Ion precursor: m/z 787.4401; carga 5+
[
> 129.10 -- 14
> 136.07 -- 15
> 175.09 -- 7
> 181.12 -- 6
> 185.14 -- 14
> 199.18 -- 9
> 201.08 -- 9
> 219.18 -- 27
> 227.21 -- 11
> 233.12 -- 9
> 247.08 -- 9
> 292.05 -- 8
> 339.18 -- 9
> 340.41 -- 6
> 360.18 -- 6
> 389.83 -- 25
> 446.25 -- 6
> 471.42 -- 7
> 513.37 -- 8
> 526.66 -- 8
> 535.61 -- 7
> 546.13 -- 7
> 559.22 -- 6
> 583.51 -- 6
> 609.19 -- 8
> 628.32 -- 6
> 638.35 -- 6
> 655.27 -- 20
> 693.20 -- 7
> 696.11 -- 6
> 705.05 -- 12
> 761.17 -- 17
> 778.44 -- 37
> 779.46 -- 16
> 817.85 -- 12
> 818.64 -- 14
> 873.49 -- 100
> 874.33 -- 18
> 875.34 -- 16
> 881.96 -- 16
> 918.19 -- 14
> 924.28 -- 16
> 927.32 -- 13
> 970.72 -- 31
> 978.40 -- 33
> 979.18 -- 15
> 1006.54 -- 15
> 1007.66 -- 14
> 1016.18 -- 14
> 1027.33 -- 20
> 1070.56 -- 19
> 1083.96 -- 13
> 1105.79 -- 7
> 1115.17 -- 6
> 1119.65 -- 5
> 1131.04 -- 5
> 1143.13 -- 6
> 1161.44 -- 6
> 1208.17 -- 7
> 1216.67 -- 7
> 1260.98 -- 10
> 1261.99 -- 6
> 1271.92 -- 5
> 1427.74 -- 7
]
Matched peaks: 175.09 y1, 778.44 y6, 389.83 y6++, 446.25 y7++, 1006.54 y8, 1119.65 y9, 1216.67 y10, 1427.74 y12, 927.32 y16++, 970.72 y17++, 1027.33 y18++, 1083.96 y19++, 1260.98 y23++, 247.08 b2, 339.18 b6++, 1208.17 b34+++, 219.18 a2, 873.49 y7-H2O or y24+++, 779.46 y6 isotope
Best candidate: VFPM(ox)DAKPSLLTPPGSILISSPIKPNPLDLPQLQHR [0.90]
Elemental formula: C180H294N46O50S
Intensity explained: 43%
Bond coverage: 15 of 35
Protein: Nuclear receptor corepressor 1 (Ncor1, Q5RIM6)
Protein positions: 911-946
Taxon: Mus musculus
Measured neutral mass: 3932.164 Da

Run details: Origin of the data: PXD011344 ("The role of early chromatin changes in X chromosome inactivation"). Origin (species): Mus musculus. Experimental condition: strain: TX1072 female embryonic stem cell line or derived clone; material: embryonic stem cell nuclear extract; extract: anti-FLAG immunoprecipitation, on-bead digest. Enzymatic digestion was performed using trypsin. Fragmentation: HCD; instrument: Orbitrap Fusion. Fragment tolerance: 0.5 m/z.